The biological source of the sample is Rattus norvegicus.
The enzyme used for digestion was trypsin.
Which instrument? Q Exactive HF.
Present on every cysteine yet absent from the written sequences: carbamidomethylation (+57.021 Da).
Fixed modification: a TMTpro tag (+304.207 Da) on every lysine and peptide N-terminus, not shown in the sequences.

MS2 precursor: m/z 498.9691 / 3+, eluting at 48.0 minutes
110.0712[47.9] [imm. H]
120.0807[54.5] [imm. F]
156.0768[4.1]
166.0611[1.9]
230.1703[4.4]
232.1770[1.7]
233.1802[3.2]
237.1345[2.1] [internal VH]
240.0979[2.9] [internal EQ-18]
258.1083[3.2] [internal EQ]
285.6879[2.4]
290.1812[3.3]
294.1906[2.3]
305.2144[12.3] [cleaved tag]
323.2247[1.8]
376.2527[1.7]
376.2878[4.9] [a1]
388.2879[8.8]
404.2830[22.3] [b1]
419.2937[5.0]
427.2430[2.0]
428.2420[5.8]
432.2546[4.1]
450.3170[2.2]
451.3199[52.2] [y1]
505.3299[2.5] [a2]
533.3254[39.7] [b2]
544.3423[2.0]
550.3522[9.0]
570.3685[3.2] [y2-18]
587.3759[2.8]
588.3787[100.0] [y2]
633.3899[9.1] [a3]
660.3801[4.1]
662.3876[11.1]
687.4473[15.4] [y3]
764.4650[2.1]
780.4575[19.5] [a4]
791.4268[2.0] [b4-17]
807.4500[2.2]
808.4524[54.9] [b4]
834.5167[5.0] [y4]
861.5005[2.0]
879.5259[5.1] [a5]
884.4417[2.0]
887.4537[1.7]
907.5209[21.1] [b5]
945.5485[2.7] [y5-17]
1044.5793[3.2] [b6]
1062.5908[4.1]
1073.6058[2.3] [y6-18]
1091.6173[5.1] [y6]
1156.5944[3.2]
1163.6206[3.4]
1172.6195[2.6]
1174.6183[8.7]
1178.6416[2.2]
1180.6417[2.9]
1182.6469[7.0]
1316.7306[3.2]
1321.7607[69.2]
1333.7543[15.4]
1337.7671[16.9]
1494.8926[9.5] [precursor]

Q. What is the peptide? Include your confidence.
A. VEQFVHK
Probability: 99%

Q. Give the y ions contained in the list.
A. y1, y2, y3, y4 and y6.

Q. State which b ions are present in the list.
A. b1, b2, b4, b5 and b6.

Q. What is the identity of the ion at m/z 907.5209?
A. m/z 907.5209, ion b5, the first 5 residues (VEQFV), charge 1+.

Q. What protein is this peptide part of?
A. Phosphatidylinositol transfer protein, cytoplasmic 1 (Pitpnc1, A0A8I6A182), residues 200 to 206; the same sequence is also encoded elsewhere (other genes: 1).